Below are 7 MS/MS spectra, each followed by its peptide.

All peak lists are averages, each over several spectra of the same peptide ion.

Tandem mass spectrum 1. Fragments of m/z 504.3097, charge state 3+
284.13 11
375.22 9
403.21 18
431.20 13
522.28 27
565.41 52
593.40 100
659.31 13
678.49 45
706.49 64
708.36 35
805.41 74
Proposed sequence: LLRPIIPWFLDK (0.90)
Elemental formula: C76H119N17O15
Matched intensity: 100%
Annotation: 375.22 is y3; 522.28 is y4; 708.36 is y5; 805.41 is y6; 403.21 is y6++; 593.40 is b5; 706.49 is b6; 565.41 is a5; 678.49 is a6; 284.13 is PW internal; 431.20 is PWF internal; 659.31 is PWFLD internal

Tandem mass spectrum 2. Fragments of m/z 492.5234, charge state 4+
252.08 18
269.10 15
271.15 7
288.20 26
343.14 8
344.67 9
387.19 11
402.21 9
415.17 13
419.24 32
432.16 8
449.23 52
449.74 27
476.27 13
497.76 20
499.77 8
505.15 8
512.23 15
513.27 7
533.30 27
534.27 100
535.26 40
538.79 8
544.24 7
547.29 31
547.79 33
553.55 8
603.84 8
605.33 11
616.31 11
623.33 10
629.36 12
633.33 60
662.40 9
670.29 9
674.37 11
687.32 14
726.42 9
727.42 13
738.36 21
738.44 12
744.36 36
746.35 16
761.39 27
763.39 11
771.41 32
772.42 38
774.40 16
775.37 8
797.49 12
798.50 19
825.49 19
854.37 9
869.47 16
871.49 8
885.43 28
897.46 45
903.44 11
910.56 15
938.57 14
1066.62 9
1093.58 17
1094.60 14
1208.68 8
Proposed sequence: MHYVRPIPVLQVDMLR (0.99)
Elemental formula: C89H147N25O21S2
Matched intensity: 54%
Annotation: 288.20 is y2; 419.24 is y3; 534.27 is y4; 633.33 is y5; 761.39 is y6; 269.10 is b2; 432.16 is b3; 687.32 is b5; 897.46 is b7; 449.23 is b7++; 497.76 is b8++; 1093.58 is b9; 547.29 is b9++; 603.84 is b10++; 402.21 is y3-NH3; 616.31 is y5-NH3; 744.36 is y6-NH3; 538.79 is b9-NH3++; 869.47 is a7; 449.74 is b7++ isotope; 535.26 is y4 isotope; 547.79 is b9++ isotope; 1094.60 is b9 isotope

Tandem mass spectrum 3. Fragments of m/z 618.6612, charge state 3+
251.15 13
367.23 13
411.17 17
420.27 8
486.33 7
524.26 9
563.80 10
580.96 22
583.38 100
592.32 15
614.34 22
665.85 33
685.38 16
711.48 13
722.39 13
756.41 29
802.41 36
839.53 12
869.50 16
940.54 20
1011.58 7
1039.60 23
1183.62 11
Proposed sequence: LHC[Carbamidomethyl]LFGN[Deamidated]GDGAKPVVLR (0.99)
Elemental formula: C82H132N24O23S
Matched intensity: 70%
Annotation: 486.33 is y4; 583.38 is y5; 711.48 is y6; 839.53 is y8; 420.27 is y8++; 1011.58 is y10; 563.80 is y11++; 1183.62 is y12; 592.32 is y12++; 665.85 is y13++; 722.39 is y14++; 802.41 is y15++; 580.96 is y16+++; 251.15 is b2; 411.17 is b3; 524.26 is b4

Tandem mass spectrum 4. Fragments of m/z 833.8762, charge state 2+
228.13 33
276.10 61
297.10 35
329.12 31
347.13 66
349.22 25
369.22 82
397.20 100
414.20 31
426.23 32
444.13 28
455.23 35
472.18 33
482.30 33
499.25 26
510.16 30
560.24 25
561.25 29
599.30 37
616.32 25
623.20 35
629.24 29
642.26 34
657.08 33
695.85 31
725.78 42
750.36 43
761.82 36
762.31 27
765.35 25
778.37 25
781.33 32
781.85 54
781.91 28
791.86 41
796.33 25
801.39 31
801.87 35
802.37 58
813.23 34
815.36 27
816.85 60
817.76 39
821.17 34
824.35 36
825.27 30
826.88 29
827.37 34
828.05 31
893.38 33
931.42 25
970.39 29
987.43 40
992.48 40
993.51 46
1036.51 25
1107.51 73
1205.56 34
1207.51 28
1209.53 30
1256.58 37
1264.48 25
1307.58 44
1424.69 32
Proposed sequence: M[Oxidation]QALSM[Oxidation]QAYDVYSK (0.90)
Elemental formula: C71H111N17O25S2
Matched intensity: 22%
Annotation: 397.20 is y3; 1207.51 is y10; 276.10 is b2; 347.13 is b3; 893.38 is b8; 827.37 is y7-H2O; 414.20 is y7-H2O++; 1256.58 is y11-CH4SO; 329.12 is b3-H2O; 801.87 is parent-CH4SO++; 802.37 is parent-CH4SO++ isotope

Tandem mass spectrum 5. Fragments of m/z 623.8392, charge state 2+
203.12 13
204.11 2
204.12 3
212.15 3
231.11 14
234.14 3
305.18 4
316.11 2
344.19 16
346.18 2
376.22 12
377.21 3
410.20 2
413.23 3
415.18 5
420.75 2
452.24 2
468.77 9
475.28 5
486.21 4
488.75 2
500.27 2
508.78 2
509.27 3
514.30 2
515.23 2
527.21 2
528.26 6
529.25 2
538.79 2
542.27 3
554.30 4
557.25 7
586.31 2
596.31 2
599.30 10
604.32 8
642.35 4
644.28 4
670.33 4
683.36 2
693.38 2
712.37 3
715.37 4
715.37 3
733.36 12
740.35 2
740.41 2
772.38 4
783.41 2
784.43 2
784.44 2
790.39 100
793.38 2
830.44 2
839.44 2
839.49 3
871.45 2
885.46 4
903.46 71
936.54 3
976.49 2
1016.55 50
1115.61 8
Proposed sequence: MVILGEEVAASK (0.99)
Elemental formula: C54H95N13O18S
Matched intensity: 76%
Annotation: 234.14 is y2; 305.18 is y3; 376.22 is y4; 475.28 is y5; 604.32 is y6; 733.36 is y7; 790.39 is y8; 903.46 is y9; 452.24 is y9++; 1016.55 is y10; 508.78 is y10++; 1115.61 is y11; 231.11 is b2; 344.19 is b3; 514.30 is b5; 772.38 is b7; 871.45 is b8; 586.31 is y6-H2O; 715.37 is y7-H2O; 885.46 is y9-H2O; 500.27 is y10-NH3++; 203.12 is a2; 316.11 is GEE internal; 413.23 is ILGE internal; 415.18 is GEEV internal; 204.12 is a2 isotope; 509.27 is y10++ isotope

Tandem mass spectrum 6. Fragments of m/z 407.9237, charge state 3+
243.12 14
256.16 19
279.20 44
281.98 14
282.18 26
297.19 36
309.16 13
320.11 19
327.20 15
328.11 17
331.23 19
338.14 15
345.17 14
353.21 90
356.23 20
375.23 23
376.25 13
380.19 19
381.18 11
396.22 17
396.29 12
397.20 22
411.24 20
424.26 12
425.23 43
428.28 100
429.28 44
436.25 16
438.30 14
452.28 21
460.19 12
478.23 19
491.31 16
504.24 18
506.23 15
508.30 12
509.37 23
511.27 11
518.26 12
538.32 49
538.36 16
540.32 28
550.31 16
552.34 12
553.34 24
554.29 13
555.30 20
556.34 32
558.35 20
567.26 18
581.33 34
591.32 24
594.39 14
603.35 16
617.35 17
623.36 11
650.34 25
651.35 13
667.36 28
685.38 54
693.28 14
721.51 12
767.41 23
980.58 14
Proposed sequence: LKPVVEQPAIK (0.99)
Elemental formula: C57H100N14O15
Matched intensity: 33%
Annotation: 331.23 is y3; 428.28 is y4; 556.34 is y5; 685.38 is y6; 980.58 is y9; 438.30 is b4; 538.32 is b10++; 667.36 is y6-H2O; 767.41 is y7-NH3; 282.18 is PAI internal; 425.23 is PVVE internal; 650.34 is PVVEQP internal; 429.28 is y4 isotope; 651.35 is PVVEQP internal isotope

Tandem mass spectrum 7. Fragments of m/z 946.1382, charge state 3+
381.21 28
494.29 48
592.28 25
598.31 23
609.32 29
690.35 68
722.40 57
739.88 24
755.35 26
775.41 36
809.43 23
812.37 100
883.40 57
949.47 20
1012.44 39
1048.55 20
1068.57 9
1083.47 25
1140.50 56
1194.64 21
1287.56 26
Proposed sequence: PSPVIDLSGTVGAQGVAFGAEAGYDTATGK (0.90)
Elemental formula: C124H194N32O44
Matched intensity: 76%
Annotation: 592.28 is y6; 755.35 is y7; 812.37 is y8; 883.40 is y9; 1012.44 is y10; 1083.47 is y11; 1140.50 is y12; 1287.56 is y13; 381.21 is b4; 494.29 is b5; 609.32 is b6; 722.40 is b7; 809.43 is b8; 1194.64 is b13; 1048.55 is b11-H2O

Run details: Sample: Zea mays. The fragmentation method was CID.